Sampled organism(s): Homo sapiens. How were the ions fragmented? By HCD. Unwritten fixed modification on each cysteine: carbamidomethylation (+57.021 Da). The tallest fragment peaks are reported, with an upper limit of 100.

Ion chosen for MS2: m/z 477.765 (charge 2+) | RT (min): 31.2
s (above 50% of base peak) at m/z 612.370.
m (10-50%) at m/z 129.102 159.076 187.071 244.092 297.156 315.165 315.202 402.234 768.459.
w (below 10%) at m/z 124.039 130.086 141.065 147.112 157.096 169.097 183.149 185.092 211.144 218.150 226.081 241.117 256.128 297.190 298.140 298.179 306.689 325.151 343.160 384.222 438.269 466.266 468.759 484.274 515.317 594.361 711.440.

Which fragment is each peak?
| m/z | ion |
|---|---|
| 147.11 | y1 |
| 218.15 | y2 |
| 315.20 | y3 |
| 402.23 | y4 |
| 515.32 | y5 |
| 612.37 | y6 |
| 306.69 | y6++ |
| 711.44 | y7 |
| 768.46 | y8 |
| 187.07 | b2 |
| 244.09 | b3 |
| 343.16 | b4 |
| 129.10 | y1-H2O |
| 130.09 | y1-NH3 |
| 297.19 | y3-H2O |
| 298.18 | y3-NH3 |
| 384.22 | y4-H2O |
| 594.36 | y6-H2O |
| 226.08 | b3-H2O |
| 325.15 | b4-H2O |
| 159.08 | a2 |
| 315.17 | a4 |
| 468.76 | prec-H2O++ |
| 157.10 | int. GV |
| 169.10 | int. PA |
| 183.15 | int. PL-CO |
| 185.09 | int. SP |
| 211.14 | int. PL |
| 256.13 | int. SPA |
| 466.27 | int. PLSPA |

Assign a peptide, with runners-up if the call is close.
GEGVPLSPAK
How sure: firm
Also possible: none close

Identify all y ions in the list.
y1, y2, y3, y4, y5, y6, y7 and y8.

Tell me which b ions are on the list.
b2, b3 and b4.

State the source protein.
Protein cramped-like (CRAMP1, Q96RY5), residues 1112 to 1121.

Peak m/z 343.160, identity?
The signal at m/z 343.160 is annotated b4: the first 4 residues (GEGV), charge 1+.